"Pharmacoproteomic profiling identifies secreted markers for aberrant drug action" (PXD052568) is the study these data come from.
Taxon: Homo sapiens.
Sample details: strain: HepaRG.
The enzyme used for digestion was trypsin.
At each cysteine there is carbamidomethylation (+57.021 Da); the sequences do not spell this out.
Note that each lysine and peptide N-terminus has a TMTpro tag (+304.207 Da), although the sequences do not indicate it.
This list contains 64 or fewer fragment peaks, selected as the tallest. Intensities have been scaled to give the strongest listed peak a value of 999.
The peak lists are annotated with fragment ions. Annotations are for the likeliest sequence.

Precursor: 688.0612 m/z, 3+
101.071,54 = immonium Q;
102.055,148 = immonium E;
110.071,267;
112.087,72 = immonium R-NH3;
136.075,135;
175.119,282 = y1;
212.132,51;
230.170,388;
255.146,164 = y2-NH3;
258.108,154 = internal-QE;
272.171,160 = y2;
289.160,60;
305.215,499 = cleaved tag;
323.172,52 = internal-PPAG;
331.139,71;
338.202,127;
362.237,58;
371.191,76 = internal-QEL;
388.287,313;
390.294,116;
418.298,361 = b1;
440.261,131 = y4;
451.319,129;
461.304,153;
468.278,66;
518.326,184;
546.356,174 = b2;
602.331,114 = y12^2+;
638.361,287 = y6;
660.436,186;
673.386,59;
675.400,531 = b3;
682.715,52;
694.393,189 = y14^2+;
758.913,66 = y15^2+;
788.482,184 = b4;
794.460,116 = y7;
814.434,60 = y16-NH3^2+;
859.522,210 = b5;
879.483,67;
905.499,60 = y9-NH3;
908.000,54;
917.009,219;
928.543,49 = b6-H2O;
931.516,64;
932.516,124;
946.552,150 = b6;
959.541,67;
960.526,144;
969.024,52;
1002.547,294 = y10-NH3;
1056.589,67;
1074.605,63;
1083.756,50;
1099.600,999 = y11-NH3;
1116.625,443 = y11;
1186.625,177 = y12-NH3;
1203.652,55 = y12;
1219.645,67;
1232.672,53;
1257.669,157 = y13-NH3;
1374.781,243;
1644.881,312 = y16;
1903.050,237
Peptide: LQELASPPAGRPTPAPR (99%)
Formula: C85[13C]7H153N25[15N]2O26
Intensity explained: 63%
Protein: MICAL-like protein 1 (MICALL1, Q8N3F8)
Residues: 290-306
Organism: Homo sapiens
Residues the ladder does not order: P7-G10, P12-T13, P14-A15